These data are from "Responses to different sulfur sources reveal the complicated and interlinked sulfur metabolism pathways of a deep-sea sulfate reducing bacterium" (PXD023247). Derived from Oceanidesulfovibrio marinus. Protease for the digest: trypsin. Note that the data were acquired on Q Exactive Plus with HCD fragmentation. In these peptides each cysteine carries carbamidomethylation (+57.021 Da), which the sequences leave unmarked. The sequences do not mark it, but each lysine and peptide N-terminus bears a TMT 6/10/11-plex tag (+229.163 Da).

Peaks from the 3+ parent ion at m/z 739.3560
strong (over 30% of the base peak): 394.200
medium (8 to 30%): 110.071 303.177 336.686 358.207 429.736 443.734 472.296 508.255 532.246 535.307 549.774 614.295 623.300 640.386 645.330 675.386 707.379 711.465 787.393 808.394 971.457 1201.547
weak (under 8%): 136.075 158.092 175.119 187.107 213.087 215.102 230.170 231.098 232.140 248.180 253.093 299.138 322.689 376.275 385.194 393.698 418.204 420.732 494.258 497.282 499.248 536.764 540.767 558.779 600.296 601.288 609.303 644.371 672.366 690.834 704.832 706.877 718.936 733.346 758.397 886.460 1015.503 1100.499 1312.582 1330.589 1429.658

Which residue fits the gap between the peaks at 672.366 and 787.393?
For a gap of 115.027, the match is aspartate (D), with residue mass 115.027.

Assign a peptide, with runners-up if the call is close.
FTGHDVETEYYLNDAGR - near certain, 99%

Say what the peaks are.
394.200 is b5++ | 508.255 is b7++ | 443.734 is b6++ | 549.774 is b8-H2O++ | 808.394 is y7 | 303.177 is y3 | 971.457 is y8 | 645.330 is y6 | 623.300 is b9++ | 336.686 is b4++ | 110.071 is Imm-H | 614.295 is b9-H2O++ | 535.307 is b3 | 1201.547 is y10 | 532.246 is y5 | 787.393 is b5 | 136.075 is Imm-Y | 558.779 is b8++ | 1100.499 is y9 | 1330.589 is y11 | 175.119 is y1 | 672.366 is b4 | 230.170 is cleaved tag | 704.832 is b10++ | 187.107 is internal DV-CO | 231.098 is internal ET | 418.204 is y4 | 1015.503 is b7 | 886.460 is b6 | 385.194 is b5-H2O++ | 1312.582 is y11-H2O | 213.087 is internal ET-H2O | 215.102 is internal DV | 232.140 is y2 | 499.248 is b7-H2O++ | 1429.658 is y12 | 253.093 is internal HD | 733.346 is p-H2O+++ | 644.371 is a4 | 158.092 is y1-NH3

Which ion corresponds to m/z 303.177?
That's y3 at m/z 303.177, in other words the last 3 residues (AGR), charge 1+.

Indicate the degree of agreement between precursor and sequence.
Error +3.5 ppm vs. calculated m/z 739.3534.